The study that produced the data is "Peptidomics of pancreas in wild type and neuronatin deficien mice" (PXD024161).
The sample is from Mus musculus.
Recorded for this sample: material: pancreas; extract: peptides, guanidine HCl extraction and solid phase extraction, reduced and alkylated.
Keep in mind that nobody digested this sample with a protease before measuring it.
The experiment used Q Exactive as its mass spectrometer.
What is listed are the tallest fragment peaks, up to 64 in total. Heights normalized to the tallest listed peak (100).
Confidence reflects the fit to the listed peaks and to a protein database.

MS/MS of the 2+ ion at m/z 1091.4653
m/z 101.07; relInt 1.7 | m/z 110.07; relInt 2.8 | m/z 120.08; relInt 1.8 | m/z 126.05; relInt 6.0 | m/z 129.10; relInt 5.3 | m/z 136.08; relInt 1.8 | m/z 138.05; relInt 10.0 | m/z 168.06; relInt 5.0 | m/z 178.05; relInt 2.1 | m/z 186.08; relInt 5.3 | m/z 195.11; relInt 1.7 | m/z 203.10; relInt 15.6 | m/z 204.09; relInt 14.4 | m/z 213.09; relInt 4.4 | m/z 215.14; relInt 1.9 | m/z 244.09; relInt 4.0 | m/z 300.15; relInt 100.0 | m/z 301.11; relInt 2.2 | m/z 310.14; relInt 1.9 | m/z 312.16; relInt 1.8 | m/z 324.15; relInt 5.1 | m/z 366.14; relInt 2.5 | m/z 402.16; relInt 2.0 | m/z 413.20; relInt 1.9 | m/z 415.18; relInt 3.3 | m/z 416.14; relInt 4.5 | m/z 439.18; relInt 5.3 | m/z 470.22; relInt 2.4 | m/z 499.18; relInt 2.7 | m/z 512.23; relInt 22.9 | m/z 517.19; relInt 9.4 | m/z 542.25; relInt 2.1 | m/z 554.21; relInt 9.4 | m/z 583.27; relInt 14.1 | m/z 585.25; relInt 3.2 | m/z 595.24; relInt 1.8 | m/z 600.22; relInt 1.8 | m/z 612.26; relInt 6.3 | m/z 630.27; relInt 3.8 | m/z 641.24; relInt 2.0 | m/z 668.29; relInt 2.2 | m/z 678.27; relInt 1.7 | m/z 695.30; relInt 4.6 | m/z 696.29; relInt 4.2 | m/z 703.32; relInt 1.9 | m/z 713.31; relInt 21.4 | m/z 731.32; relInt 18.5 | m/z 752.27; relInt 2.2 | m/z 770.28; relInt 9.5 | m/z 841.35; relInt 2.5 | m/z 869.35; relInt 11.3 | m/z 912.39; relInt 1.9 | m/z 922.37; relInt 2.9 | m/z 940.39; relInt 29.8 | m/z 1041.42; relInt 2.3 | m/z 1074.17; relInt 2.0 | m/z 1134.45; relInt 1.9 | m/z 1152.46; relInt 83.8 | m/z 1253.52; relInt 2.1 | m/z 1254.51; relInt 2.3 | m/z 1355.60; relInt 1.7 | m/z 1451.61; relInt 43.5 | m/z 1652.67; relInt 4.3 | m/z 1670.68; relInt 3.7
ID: GDQDTLTPPEDDSEVAPDPPS
Estimated confidence: secure
Chemical formula: C90H136N22O41
Calculated mass: 2180.9233 Da
Precursor mass error: -3.3 ppm
Protein match: Bile salt-activated lipase (Cel, Q64285)
Protein's organism: Mus musculus
Labelled peaks:
m/z 101.07; relInt 1.7; label imm Q | m/z 110.07; relInt 2.8; label unassigned | m/z 120.08; relInt 1.8; label unassigned | m/z 126.05; relInt 6.0; label unassigned | m/z 129.10; relInt 5.3; label unassigned | m/z 136.08; relInt 1.8; label unassigned | m/z 138.05; relInt 10.0; label unassigned | m/z 168.06; relInt 5.0; label unassigned | m/z 178.05; relInt 2.1; label unassigned | m/z 186.08; relInt 5.3; label unassigned | m/z 195.11; relInt 1.7; label internal PP | m/z 203.10; relInt 15.6; label y2 | m/z 204.09; relInt 14.4; label unassigned | m/z 213.09; relInt 4.4; label internal PD | m/z 215.14; relInt 1.9; label internal TL | m/z 244.09; relInt 4.0; label internal DQ | m/z 300.15; relInt 100.0; label y3 | m/z 301.11; relInt 2.2; label b3 | m/z 310.14; relInt 1.9; label internal PDP | m/z 312.16; relInt 1.8; label unassigned | m/z 324.15; relInt 5.1; label internal PPE | m/z 366.14; relInt 2.5; label unassigned | m/z 402.16; relInt 2.0; label unassigned | m/z 413.20; relInt 1.9; label unassigned | m/z 415.18; relInt 3.3; label y4 | m/z 416.14; relInt 4.5; label b4 | m/z 439.18; relInt 5.3; label internal PPED | m/z 470.22; relInt 2.4; label unassigned | m/z 499.18; relInt 2.7; label b5-H2O | m/z 512.23; relInt 22.9; label y5 | m/z 517.19; relInt 9.4; label b5 | m/z 542.25; relInt 2.1; label unassigned | m/z 554.21; relInt 9.4; label internal PPEDD | m/z 583.27; relInt 14.1; label y6 | m/z 585.25; relInt 3.2; label unassigned | m/z 595.24; relInt 1.8; label unassigned | m/z 600.22; relInt 1.8; label unassigned | m/z 612.26; relInt 6.3; label b6-H2O | m/z 630.27; relInt 3.8; label b6 | m/z 641.24; relInt 2.0; label internal PPEDDS | m/z 668.29; relInt 2.2; label unassigned | m/z 678.27; relInt 1.7; label unassigned | m/z 695.30; relInt 4.6; label unassigned | m/z 696.29; relInt 4.2; label unassigned | m/z 703.32; relInt 1.9; label a7 | m/z 713.31; relInt 21.4; label b7-H2O | m/z 731.32; relInt 18.5; label b7 | m/z 752.27; relInt 2.2; label unassigned | m/z 770.28; relInt 9.5; label unassigned | m/z 841.35; relInt 2.5; label unassigned | m/z 869.35; relInt 11.3; label unassigned | m/z 912.39; relInt 1.9; label unassigned | m/z 922.37; relInt 2.9; label unassigned | m/z 940.39; relInt 29.8; label unassigned | m/z 1041.42; relInt 2.3; label unassigned | m/z 1074.17; relInt 2.0; label unassigned | m/z 1134.45; relInt 1.9; label unassigned | m/z 1152.46; relInt 83.8; label b11-NH3 | m/z 1253.52; relInt 2.1; label unassigned | m/z 1254.51; relInt 2.3; label unassigned | m/z 1355.60; relInt 1.7; label unassigned | m/z 1451.61; relInt 43.5; label y14 | m/z 1652.67; relInt 4.3; label unassigned | m/z 1670.68; relInt 3.7; label unassigned